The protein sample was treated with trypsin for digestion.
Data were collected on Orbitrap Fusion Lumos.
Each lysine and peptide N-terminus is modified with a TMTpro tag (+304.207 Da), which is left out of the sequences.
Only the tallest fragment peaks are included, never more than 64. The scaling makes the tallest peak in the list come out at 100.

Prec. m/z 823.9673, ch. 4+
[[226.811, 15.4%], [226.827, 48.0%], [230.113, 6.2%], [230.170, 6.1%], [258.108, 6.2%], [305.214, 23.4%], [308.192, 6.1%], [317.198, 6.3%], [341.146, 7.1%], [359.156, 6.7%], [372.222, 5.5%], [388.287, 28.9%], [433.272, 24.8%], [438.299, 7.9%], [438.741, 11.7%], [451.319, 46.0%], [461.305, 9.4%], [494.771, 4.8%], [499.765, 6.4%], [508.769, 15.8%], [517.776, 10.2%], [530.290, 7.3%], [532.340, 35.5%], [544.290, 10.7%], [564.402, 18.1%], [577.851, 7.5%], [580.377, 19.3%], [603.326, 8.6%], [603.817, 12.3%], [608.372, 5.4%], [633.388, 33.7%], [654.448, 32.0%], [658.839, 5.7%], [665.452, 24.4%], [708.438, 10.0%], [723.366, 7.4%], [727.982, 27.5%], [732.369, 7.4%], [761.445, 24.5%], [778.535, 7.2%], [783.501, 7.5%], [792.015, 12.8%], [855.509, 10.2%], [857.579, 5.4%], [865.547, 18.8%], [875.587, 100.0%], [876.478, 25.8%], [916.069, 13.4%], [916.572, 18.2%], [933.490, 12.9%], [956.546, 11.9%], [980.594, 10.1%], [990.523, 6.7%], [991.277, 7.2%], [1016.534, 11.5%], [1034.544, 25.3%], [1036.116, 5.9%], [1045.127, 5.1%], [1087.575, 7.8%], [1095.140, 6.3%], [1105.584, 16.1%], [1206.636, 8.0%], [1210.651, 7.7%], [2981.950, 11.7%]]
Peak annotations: y1 +K 451.319; y2 +L 564.402; y3 +T 665.452; y4 +L 778.535; y5 +P 875.587; y5(2+) 438.299; y6(2+) +K 654.448; y7(2+) +F 727.982; y8(2+) +Q 792.015; y9(2+) +F 865.547; y10(2+) +T 916.069; y11(2+) +E 980.594; y13(2+) +TQ 1095.140; b1 +Q 433.272; b2 +V 532.340; b3 +T 633.388; b4 +Q 761.445; y5-H2O 857.579; y8-NH3(2+) 783.501; y12-NH3(2+) 1036.116; b7-NH3 1016.534; b8-NH3 1087.575; int. TQ 230.113; int. QE 258.108; int. TQE-H2O 341.146; int. TQE 359.156; int. FK 580.377; int. QFK 708.438; int. FQFK 855.509; tag ion 305.214; y10(2+) iso1 916.572
Assignment: QVTQNGTATQETFQFKPLTLK
Chance of being right: 0.90
Other contenders: none
Modifications: only the fixed ones
Monoisotopic mass: 3291.8649 Da
Explained intensity: 60%
Cleavages seen: 16 of 20
Taxon: Bdellovibrio bacteriovorus